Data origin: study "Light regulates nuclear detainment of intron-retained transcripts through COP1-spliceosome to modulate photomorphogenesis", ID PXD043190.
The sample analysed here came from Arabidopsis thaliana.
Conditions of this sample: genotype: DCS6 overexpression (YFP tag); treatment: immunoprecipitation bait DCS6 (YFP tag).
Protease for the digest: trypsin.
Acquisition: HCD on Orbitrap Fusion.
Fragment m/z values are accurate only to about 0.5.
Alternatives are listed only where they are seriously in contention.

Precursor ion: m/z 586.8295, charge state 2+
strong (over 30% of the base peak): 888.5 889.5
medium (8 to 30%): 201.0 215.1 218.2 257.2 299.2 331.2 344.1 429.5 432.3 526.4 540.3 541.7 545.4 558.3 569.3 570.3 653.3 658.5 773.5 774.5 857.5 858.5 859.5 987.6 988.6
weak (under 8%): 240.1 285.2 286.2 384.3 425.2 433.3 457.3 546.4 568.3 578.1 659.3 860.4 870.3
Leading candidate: GGAVDDLLTIAK
Confidence in the match: high, 99%
Alternatives: none close
Molecular formula: C51H89N13O18; Explained intensity: 61%; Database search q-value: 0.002
Peak assignments: 218.2 = y2, 257.2 = a4, 285.2 = b4, 331.2 = y3, 432.3 = y4, 433.3 = y4+i, 545.4 = y5, 546.4 = y5+i, 558.3 = y11(2+), 658.5 = y6, 659.3 = y6+i, 773.5 = y7, 774.5 = y7+i, 870.3 = y8-H2O, 888.5 = y8, 889.5 = y8+i, 987.6 = y9, 988.6 = y9+i